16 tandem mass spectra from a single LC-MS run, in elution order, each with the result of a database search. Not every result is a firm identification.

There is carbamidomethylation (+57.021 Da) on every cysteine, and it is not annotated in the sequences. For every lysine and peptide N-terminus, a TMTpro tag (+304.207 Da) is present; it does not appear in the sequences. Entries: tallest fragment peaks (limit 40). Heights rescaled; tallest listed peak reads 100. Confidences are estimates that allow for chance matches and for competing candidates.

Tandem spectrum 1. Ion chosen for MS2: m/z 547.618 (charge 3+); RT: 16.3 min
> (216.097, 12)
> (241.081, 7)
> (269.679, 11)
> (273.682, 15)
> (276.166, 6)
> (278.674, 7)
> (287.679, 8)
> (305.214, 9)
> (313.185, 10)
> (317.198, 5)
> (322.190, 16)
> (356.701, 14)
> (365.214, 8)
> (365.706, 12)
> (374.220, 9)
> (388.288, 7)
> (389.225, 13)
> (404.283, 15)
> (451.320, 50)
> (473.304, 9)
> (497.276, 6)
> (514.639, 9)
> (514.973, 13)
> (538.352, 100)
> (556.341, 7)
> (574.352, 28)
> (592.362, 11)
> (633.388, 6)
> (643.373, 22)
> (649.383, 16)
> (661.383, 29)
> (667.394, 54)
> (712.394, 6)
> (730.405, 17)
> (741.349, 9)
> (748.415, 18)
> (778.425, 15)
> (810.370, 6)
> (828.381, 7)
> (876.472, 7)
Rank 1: VS(+79.97)TSSQESK
Probability correct: 75%
Also possible: VSTS(+79.97)SQESK (10%); VST(+79.97)SSQESK (5%)
Protein: Zinc finger CCCH domain-containing protein 14 (ZC3H14, Q6PJT7)
Protein's organism: Homo sapiens
Annotation (top candidate): y2 (538.352), y3 (667.394), y1 (451.320), b4-98 (661.383), b3-98 (574.352), b5-98 (748.415), y3-18 (649.383), b1 (404.283), y4-17 (778.425), y4-18^2 (389.225), internal SQ (216.097), y2^2 (269.679), b2-98 (473.304), b4-18 (741.349), intact tag (305.214), b5-18 (828.381), b6-98 (876.472)

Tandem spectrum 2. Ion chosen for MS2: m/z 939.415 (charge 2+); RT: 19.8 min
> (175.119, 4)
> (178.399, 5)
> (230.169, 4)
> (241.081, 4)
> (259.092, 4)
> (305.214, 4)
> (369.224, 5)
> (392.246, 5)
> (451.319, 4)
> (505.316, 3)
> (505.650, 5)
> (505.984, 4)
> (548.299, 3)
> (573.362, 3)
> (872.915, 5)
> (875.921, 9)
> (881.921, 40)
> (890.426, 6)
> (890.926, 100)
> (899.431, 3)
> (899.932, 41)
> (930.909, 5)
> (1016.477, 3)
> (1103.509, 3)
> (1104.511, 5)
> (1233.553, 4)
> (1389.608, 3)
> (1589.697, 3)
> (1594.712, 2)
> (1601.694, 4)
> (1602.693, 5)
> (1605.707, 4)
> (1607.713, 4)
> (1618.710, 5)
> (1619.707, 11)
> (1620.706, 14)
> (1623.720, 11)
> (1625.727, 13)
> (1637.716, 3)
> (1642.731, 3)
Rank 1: SSS(+79.97)ESYTQSFQSR
Probability correct: 50%
Also possible: SS(+79.97)SESYTQSFQSR (35%)
Protein: Phosphatidylinositol 4-kinase type 2-alpha (PI4K2A, Q9BTU6)
Protein's organism: Homo sapiens
Annotation (top candidate): p-98^2 (890.426), p-17^2 (930.909), b1 (392.246), intact tag (305.214), y1 (175.119), b12-98 (1605.707), y8 (1016.477), y9 (1103.509), b3-98 (548.299)

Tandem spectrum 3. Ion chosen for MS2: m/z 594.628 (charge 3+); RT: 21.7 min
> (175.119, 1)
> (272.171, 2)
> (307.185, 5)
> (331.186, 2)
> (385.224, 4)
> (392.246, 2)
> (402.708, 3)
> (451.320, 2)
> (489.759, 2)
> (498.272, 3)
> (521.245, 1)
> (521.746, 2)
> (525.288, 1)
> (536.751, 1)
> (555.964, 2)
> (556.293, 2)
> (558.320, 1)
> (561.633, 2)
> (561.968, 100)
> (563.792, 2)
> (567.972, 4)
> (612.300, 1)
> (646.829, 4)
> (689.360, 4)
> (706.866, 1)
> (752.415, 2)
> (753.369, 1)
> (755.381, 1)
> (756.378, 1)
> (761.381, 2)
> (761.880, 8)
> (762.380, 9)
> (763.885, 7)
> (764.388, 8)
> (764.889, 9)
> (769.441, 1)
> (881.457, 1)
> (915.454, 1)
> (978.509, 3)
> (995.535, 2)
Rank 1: SPS(+79.97)MPENLNRPR
Probability correct: 98%
Modifications: phosphorylation on S3
Protein: M-phase inducer phosphatase 3 (CDC25C, P30307)
Protein's organism: Homo sapiens
Annotation: p-98^3 (561.968), b4-98 (689.360), y11-98^2 (646.829), y6^2 (385.224), y8-17 (978.509), y8^2 (498.272), b1 (392.246), y2 (272.171), y8 (995.535), y8-17^2 (489.759), y6-17 (752.415), y9^2 (563.792), b10-98^2 (706.866), b6-98 (915.454), y6 (769.441), y7-17 (881.457), y1 (175.119), y4-17 (525.288), b3-98 (558.320)

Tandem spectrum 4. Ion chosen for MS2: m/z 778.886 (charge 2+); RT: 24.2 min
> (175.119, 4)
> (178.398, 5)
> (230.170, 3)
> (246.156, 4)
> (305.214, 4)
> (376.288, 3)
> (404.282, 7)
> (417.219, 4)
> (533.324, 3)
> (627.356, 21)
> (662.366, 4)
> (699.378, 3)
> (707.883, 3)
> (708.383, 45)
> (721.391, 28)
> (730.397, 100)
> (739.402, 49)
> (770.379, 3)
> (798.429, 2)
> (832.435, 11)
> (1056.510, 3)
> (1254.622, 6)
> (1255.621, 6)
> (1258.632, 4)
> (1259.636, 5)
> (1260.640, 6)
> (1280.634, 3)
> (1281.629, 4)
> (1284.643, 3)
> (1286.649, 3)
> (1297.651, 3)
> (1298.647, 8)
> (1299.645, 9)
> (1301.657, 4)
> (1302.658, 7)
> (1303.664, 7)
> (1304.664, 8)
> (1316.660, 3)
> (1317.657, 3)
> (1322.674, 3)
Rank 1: VEETS(+79.97)PLGNAR
Probability correct: 90%
Also possible: VEET(+79.97)SPLGNAR (10%)
Modifications: phosphorylation on S5
Protein: NK-tumor recognition protein (NKTR, P30414)
Protein's organism: Homo sapiens
Annotation (top candidate): y6 (627.356), b5-98 (832.435), b1 (404.282), y1 (175.119), y2 (246.156), y4 (417.219), b3 (662.366), intact tag (305.214), b2 (533.324), a1 (376.288)

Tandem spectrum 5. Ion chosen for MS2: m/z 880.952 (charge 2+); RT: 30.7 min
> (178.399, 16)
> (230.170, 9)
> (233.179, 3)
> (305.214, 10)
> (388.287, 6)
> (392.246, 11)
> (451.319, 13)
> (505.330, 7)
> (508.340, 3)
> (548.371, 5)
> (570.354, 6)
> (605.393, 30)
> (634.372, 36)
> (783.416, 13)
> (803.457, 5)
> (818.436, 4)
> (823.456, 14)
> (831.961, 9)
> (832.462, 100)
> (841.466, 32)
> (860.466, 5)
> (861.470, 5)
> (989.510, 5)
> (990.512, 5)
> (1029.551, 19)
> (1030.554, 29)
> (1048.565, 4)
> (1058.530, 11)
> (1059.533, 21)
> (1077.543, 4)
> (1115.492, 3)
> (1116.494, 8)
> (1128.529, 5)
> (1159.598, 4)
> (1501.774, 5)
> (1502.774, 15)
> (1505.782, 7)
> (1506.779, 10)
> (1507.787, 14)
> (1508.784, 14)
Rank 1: SLEPEES(+79.97)PGK
Probability correct: 99%
Modifications: phosphorylation on S7
Protein: PHD finger protein 20 (PHF20, Q9BVI0)
Protein's organism: Homo sapiens
Annotation: b3 (634.372), y3 (605.393), y7-98 (1029.551), y1 (451.319), b1 (392.246), b7-98 (1058.530), intact tag (305.214), p-98^2 (831.961), b2 (505.330), y5-98 (803.457), b6+i (990.512), b5+i (861.470), b5 (860.466), b6 (989.510), y2 (508.340)

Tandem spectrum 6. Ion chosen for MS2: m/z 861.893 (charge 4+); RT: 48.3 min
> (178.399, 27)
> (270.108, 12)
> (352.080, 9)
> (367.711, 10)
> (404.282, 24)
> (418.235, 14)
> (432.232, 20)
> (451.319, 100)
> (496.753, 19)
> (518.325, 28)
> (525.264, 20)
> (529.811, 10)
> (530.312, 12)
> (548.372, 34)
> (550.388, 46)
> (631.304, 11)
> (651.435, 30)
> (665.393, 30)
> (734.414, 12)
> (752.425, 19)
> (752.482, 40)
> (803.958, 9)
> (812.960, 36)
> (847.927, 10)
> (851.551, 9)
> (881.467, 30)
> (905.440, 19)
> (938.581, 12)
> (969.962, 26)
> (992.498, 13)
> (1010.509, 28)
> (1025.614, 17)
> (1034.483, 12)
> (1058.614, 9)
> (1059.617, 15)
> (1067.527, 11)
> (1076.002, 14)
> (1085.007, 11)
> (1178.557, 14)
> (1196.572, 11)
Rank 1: VNFSEEGET(+79.97)EEDDQDSSHSSVTTVK
Probability correct: 95%
Modifications: phosphorylation on T9
Protein: Torsin-1A-interacting protein 1 (TOR1AIP1, Q5JTV8)
Protein's organism: Homo sapiens
Annotation: y1 (451.319), y2 (550.388), y4 (752.482), y3 (651.435), b3 (665.393), b5 (881.467), b2 (518.325), b6 (1010.509), y15^2 (969.962), b1 (404.282), b4 (752.425), y14^2 (905.440), y7 (1025.614), b8-18 (1178.557), y17-98^2 (1076.002), b6-18 (992.498), y16^2 (1034.483), b4-18 (734.414), y6 (938.581), b8 (1196.572), b7 (1067.527), y13^2 (847.927), y5 (851.551)

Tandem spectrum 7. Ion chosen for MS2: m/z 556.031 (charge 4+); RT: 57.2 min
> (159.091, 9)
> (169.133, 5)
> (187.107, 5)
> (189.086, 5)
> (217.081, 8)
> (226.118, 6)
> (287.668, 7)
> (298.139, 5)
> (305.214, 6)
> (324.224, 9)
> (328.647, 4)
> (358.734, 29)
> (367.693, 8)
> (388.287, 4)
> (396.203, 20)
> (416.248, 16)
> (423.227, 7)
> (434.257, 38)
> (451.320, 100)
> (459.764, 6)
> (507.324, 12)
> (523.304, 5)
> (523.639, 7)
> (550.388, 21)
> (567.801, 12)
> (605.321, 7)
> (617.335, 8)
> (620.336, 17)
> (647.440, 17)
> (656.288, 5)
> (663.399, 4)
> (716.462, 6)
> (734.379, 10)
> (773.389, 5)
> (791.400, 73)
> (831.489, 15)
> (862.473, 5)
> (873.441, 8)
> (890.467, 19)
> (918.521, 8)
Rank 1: EWNGVVSESDS(+79.97)PVK
Probability correct: 99%
Modifications: phosphorylation on S11
Protein: DNA ligase 1 (LIG1, P18858)
Protein's organism: Homo sapiens
Annotation: y1 (451.320), b4 (791.400), b1 (434.257), y4-98^2 (358.734), y2 (550.388), b5 (890.467), y3 (647.440), b2 (620.336), y5-98^2 (416.248), y5-98 (831.489), y8-98^2 (567.801), b3 (734.379), y3^2 (324.224), immonium W (159.091), y6-98 (918.521), y9-98^2 (617.335), b5-17 (873.441), internal SE (217.081), intact tag (305.214), y6-98^2 (459.764), y4-98 (716.462), b4-18 (773.389), internal SE-28 (189.086), a5 (862.473), internal VS (187.107)

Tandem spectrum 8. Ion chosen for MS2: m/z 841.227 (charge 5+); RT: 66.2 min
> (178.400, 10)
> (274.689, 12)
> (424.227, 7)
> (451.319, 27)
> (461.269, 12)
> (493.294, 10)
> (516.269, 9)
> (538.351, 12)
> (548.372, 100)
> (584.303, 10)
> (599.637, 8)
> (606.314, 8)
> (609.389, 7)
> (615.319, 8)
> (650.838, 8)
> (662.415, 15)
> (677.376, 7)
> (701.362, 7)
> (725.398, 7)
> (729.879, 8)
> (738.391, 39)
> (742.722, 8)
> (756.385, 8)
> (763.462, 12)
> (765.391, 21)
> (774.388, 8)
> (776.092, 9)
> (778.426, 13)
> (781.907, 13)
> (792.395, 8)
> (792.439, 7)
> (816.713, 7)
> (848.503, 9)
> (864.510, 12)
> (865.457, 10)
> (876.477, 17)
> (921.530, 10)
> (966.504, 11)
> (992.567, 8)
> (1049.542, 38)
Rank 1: STPSTSTT(+79.97)PTATQPTSLGQLAVQSPGQSNQTTNPK
Probability correct: 65%
Annotation: y2 (548.372), y11^2 (738.391), b8-98 (1049.542), y1 (451.319), y3 (662.415), y12^2 (781.907), b5 (778.426), y2^2 (274.689), y5 (864.510), y4 (763.462), b7 (966.504), b2 (493.294), b6 (865.457), internal PTSLGQ (584.303), y6 (992.567), y11-17^2 (729.879), b4 (677.376)

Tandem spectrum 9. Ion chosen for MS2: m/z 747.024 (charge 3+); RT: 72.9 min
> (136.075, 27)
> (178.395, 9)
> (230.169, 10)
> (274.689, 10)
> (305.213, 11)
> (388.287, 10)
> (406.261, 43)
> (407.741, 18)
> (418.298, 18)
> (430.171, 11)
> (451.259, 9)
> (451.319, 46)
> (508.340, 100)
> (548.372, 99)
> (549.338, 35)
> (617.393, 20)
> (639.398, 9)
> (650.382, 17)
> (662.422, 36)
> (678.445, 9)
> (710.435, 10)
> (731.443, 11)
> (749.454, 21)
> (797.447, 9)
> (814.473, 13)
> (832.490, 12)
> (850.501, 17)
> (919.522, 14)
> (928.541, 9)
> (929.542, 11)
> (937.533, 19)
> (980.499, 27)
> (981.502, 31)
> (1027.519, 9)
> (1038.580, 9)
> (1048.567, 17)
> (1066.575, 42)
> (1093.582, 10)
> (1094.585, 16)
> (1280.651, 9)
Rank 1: LMLSTSEYS(+79.97)QS(+79.97)PK
Probability correct: 95%
Modifications: phosphorylation on S9 and phosphorylation on S11
Protein: TP53-binding protein 1 (TP53BP1, Q12888)
Protein's organism: Homo sapiens
Annotation: y2 (548.372), y1 (451.319), b7 (1066.575), b3 (662.422), b2 (549.338), immonium Y (136.075), b4 (749.454), y3-98 (617.393), b6 (937.533), b1 (418.298), b7-18 (1048.567), b5 (850.501), b6-18 (919.522), b5-18 (832.490), b4-18 (731.443), intact tag (305.213), y2^2 (274.689), a7 (1038.580)

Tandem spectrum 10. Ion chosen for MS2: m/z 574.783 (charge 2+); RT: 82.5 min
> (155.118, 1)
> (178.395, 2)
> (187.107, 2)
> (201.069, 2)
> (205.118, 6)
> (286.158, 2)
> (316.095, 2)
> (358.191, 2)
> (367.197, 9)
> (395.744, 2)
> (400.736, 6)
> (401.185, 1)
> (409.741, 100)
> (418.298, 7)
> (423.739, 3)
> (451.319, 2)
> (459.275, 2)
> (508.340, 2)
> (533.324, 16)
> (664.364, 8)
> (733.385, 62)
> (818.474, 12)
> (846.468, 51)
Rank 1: LDMS(+79.97)LVS
Probability correct: 99%
Modifications: phosphorylation on S4
Protein: Centromere protein O (CENPO, Q9BU64)
Protein's organism: Homo sapiens
Annotation: b4-98 (733.385), b5-98 (846.468), b2 (533.324), b3 (664.364), b1 (418.298), y2 (205.118), y2-18 (187.107)

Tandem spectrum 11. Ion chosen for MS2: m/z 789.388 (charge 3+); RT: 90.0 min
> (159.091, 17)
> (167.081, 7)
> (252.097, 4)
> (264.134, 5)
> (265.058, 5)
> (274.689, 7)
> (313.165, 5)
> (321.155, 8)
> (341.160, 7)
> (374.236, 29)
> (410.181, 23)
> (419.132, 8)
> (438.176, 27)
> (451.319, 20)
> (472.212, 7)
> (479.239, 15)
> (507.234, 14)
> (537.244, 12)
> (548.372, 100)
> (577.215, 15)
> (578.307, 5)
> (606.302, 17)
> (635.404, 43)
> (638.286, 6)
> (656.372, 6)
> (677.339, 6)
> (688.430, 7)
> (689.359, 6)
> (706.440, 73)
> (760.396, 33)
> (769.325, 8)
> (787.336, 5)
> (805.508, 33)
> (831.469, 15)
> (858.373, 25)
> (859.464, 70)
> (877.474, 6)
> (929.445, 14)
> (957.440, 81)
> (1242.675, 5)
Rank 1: S(+79.97)PSMAVPS(+79.97)PGWVASPK
Probability correct: 99%
Modifications: phosphorylation on S1 and phosphorylation on S8
Protein: B-cell CLL/lymphoma 9-like protein (BCL9L, Q86UU0)
Protein's organism: Homo sapiens
Annotation: y2 (548.372), b6 (957.440), y4 (706.440), b6-98 (859.464), y3 (635.404), b5-98 (760.396), y5 (805.508), b5 (858.373), y1 (451.319), immonium W (159.091), a6 (929.445), b4-18 (769.325), internal PS(+79.97)PG (419.132), b1 (472.212), y2^2 (274.689), y4-18 (688.430), internal PGW (341.160), b3-18 (638.286), y10-98^2 (656.372), b4-98 (689.359), b4 (787.336), internal PS(+79.97) (265.058)

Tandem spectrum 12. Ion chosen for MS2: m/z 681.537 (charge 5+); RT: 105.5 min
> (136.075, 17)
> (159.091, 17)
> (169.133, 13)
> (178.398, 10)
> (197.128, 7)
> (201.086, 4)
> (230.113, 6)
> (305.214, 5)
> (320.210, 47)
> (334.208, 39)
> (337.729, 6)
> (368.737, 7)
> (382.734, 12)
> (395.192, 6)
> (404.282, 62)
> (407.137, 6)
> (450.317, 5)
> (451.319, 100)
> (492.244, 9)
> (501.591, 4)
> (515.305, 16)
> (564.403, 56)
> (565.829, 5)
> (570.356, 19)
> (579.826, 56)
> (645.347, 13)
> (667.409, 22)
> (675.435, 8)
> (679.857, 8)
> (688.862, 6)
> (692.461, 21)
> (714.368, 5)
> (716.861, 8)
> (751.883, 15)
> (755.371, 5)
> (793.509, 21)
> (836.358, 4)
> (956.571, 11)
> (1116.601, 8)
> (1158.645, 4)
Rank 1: VPS(+79.97)PPPPAEMSSGPVAESWCYTQIK
Probability correct: 90%
Modifications: phosphorylation on S3
Protein: Speckle-type POZ protein (SPOP, O43791)
Protein's organism: Homo sapiens
Annotation: y1 (451.319), b1 (404.282), y2 (564.403), b4-98 (667.409), y3 (692.461), y4 (793.509), b3-98 (570.356), immonium Y (136.075), immonium W (159.091), internal PV-28 (169.133), y5 (956.571), internal PPPAE (492.244), y3-17 (675.435), y6 (1116.601), internal PV (197.128), internal PPAE (395.192), internal TQ (230.113), intact tag (305.214), b9-98 (1158.645), internal AE (201.086)

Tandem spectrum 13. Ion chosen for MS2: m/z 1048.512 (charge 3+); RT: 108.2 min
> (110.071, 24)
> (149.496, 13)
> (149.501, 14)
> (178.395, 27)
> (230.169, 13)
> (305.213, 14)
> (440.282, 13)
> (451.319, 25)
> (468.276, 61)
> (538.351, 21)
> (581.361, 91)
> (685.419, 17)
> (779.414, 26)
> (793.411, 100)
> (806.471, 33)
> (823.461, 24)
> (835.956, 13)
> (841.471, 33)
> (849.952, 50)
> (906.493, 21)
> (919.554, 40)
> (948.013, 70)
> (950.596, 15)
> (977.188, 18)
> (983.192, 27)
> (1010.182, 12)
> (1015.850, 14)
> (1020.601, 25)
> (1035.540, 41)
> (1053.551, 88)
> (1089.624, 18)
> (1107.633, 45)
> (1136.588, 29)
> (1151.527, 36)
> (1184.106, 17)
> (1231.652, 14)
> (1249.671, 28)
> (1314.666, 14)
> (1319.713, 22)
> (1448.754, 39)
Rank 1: YLPGAITSPDEHILT(+79.97)PDSS(+79.97)FSK
Probability correct: 60%
Also possible: YLPGAITSPDEHILT(+79.97)PDS(+79.97)SFSK (40%)
Protein: Microtubule-associated protein 1A (MAP1A, P78559)
Protein's organism: Homo sapiens
Annotation (top candidate): b12^2 (793.411), b2 (581.361), y7-98 (1053.551), b15-98^2 (948.013), b1 (468.276), b13^2 (849.952), b8 (1107.633), b6 (919.554), b11 (1448.754), y7 (1151.527), y5-98 (841.471), b5 (806.471), b7 (1020.601), y1 (451.319), immonium H (110.071), b10 (1319.713), b14^2 (906.493), y2 (538.351), b8-18 (1089.624), y3 (685.419), p-98^3 (1015.850), intact tag (305.213), a1 (440.282)

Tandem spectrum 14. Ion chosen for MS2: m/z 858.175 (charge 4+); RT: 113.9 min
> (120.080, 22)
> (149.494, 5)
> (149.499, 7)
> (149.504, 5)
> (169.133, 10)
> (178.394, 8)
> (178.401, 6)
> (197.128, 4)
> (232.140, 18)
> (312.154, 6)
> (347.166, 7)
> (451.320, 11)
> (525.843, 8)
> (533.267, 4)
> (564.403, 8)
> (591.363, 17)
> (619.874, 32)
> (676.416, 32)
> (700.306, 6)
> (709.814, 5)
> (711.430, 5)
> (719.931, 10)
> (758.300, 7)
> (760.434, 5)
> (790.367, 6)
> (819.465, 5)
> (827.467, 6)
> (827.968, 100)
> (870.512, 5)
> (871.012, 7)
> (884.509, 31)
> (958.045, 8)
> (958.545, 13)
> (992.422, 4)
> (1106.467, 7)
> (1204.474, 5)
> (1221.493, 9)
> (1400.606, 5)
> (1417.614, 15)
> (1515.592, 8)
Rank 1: KAELMGISTDIFPVDNSDTS(+79.97)SSVDGR
Probability correct: 35%
Also possible: KAELMGISTDIFPVDNSDTSS(+79.97)SVDGR (35%); KAELMGISTDIFPVDNSDT(+79.97)SSSVDGR (20%)
Protein: PHD finger protein 14 (PHF14, O94880)
Protein's organism: Homo sapiens
Annotation (top candidate): b10^2 (827.968), b7^2 (676.416), b6^2 (619.874), b11^2 (884.509), immonium F (120.080), y2 (232.140), b5^2 (591.363), y14-98 (1417.614), b12^2+i (958.545), internal PV-28 (169.133), b8^2 (719.931), y12-98 (1221.493), y14 (1515.592), b4^2 (525.843), b12^2 (958.045), y14^2 (758.300), y3 (347.166), y11-98 (1106.467), internal PVD (312.154), y8-98 (790.367), y10-98 (992.422), y5 (533.267), internal PV (197.128)

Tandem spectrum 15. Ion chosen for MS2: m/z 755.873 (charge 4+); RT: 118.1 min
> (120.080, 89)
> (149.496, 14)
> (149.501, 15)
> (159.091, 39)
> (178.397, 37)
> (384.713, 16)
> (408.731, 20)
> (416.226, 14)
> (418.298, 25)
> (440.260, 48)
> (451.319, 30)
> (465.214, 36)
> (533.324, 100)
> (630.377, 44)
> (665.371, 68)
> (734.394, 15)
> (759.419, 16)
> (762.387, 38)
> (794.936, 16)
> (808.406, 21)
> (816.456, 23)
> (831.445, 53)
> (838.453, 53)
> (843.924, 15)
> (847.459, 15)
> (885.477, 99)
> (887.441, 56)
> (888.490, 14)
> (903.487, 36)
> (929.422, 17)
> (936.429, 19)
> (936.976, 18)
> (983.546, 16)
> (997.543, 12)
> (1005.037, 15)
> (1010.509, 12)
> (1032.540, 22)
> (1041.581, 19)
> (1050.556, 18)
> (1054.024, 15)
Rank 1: IDPWSFVSAGPRPS(+79.97)PLPS(+79.97)PQPAPR
Probability correct: 99%
Modifications: phosphorylation on S14 and phosphorylation on S18
Protein: Mitogen-activated protein kinase kinase kinase 11 (MAP3K11, Q16584)
Protein's organism: Homo sapiens
Annotation: b2 (533.324), b5-18 (885.477), immonium F (120.080), y6 (665.371), y17-98^2 (887.441), y8-98 (831.445), y4 (440.260), b3 (630.377), immonium W (159.091), b5 (903.487), y8^2 (465.214), b1 (418.298), b4 (816.456), b6-18 (1032.540), y15-98^2 (808.406), y10-98 (1041.581), y17^2 (936.429), b6 (1050.556), y18-98^2 (936.976), y8 (929.422), y16-98^2 (843.924), y7-98 (734.394), y20-98^2 (1054.024), y8-98^2 (416.226), y19-98^2 (1010.509), b16-98^2 (997.543)

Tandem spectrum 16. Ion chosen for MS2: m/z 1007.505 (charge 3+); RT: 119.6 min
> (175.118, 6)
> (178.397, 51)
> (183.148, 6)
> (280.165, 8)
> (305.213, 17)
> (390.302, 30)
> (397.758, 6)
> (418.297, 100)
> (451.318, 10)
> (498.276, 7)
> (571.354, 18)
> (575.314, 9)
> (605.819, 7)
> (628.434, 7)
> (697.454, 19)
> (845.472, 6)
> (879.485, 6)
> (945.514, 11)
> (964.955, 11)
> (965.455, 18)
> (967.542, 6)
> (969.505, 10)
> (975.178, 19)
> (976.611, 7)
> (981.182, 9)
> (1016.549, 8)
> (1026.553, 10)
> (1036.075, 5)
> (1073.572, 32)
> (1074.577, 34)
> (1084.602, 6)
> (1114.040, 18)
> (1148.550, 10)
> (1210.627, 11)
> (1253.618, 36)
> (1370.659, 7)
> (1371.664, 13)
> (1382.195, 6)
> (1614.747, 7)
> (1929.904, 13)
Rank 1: IPIS(+79.97)PISPAFNECHGATCLPLSVR
Probability correct: 90%
Modifications: phosphorylation on S4
Protein: Abnormal spindle-like microcephaly-associated protein (ASPM, Q8IZT6)
Protein's organism: Homo sapiens
Annotation: b1 (418.297), b7-18 (1074.577), y10 (1073.572), a1 (390.302), b4-98 (697.454), b14-18^2 (965.455), y5 (571.354), intact tag (305.213), b14-18 (1929.904), y8 (945.514), y11 (1210.627), y17^2 (964.955), y9 (1016.549), b3 (628.434), y12 (1370.659), y11^2 (605.819), y1 (175.118)

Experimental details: The sample was sourced from Homo sapiens. Sample details: extract: phosphopeptide enrichment (Fe-NTA). Peptides were produced with trypsin as the protease. The mass spectrometer used was Orbitrap Fusion Lumos, with HCD as the fragmentation method.